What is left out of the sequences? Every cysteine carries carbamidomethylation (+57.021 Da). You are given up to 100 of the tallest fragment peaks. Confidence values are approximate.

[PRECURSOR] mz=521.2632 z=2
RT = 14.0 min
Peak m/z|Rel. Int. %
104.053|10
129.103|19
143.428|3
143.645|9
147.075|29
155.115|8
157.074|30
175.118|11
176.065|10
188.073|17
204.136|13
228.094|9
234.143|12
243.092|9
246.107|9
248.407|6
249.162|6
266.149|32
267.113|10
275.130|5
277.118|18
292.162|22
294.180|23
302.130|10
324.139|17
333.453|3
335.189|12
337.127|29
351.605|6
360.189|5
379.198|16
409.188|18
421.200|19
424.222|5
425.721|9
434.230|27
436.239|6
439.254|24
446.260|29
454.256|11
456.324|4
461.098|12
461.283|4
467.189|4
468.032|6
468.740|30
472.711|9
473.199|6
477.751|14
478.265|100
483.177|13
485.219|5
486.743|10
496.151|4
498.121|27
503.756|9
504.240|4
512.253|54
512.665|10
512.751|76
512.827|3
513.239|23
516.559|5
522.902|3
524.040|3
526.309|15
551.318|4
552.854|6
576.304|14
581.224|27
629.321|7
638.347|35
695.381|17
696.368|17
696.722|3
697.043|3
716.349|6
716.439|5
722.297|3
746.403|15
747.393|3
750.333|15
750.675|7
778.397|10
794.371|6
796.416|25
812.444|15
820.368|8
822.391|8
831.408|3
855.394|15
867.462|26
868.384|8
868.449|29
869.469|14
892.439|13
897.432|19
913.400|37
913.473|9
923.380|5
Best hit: SSATGSVFTGK (high)
Modified residues: none; Chemical formula: C44H72N12O17; Calculated mass: 1040.5138 Da; Explained intensity: 29%; Cleavages seen: 7 of 10; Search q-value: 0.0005; Protein match: Trans-3-hydroxy-L-proline dehydratase (L3HYPDH, Q96EM0); Protein positions: 300-310; Precursor neutral mass: 1040.512 Da
Fragment ions: 204.136 (y2+) | 551.318 (y5+) | 638.347 (y6+) | 695.381 (y7+) | 796.416 (y8+) | 867.462 (y9+) | 434.230 (y9++) | 477.751 (y10++) | 246.107 (b3+) | 129.103 (y1-H2O+) | 778.397 (y8-H2O+) | 425.721 (y9-NH3++) | 468.740 (y10-H2O++) | 228.094 (b3-H2O+) | 473.199 (b6-H2O+) | 820.368 (b9-H2O+) | 147.075 (a2+) | 512.253 (p-H2O++) | 512.751 (p-NH3++)

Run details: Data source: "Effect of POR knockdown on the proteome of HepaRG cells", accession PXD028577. The sample originates from Homo sapiens. Conditions of this sample: strain: HepaRG; material: differentiated HepaRG cells. Peptides were produced with trypsin as the protease. Data acquired on 6550 iFunnel Q-TOF LC/MS.